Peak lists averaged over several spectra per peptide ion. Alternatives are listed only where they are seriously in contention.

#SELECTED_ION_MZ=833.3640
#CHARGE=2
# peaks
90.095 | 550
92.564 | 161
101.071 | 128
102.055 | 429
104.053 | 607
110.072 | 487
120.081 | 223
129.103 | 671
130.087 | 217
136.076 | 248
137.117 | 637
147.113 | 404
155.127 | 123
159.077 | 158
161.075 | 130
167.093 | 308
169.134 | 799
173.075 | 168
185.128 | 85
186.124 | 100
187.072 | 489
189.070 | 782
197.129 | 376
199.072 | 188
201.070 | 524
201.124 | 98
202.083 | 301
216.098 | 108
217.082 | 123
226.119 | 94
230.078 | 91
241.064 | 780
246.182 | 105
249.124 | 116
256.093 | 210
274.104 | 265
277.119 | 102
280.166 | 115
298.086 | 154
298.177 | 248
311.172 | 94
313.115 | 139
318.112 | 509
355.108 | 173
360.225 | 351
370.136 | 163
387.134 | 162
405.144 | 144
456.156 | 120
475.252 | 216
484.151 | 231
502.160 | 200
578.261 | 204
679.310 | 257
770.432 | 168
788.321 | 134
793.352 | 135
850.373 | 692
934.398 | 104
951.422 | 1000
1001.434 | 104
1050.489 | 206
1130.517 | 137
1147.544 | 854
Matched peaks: 147.113: y1+ +K, 246.182: y2+ +V, 360.225: y3+ +N, 475.252: y4+ +D, 578.261: y5+ +C, 679.310: y6+ +T, 793.352: y7+ +N, 850.373: y8+ +G, 951.422: y9+ +T, 1050.489: y10+ +V, 1147.544: y11+ +P, 189.070: b2+ +MG, 318.112: b3+ +E, 405.144: b4+ +S, 129.103: y1-H2O+, 130.087: y1-NH3+, 934.398: y9-NH3+, 1130.517: y11-NH3+, 387.134: b4-H2O+, 502.160: b5-NH3+, 161.075: a2+, 159.077: int(TG), 169.134: int(PV-CO), 187.072: int(GE), 197.129: int(PV), 199.072: int(ES-H2O), 201.124: int(VT), 202.083: int(SN), 216.098: int(NT), 217.082: int(ES), 230.078: int(DN), 256.093: int(GES-H2O), 274.104: int(GES), 280.166: int(PVT-H2O), 298.177: int(PVT), 311.172: int(NPV), 102.055: immonium E, 104.053: immonium M
Proposed sequence: MGESNPVTGNTCDNVK, probability 0.99
Chemical formula: C65H108N20O27S2 | Calculated mass: 1664.7134 Da | Matched intensity: 66%

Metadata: Organism(s): Escherichia coli. Fragmentation technique: HCD.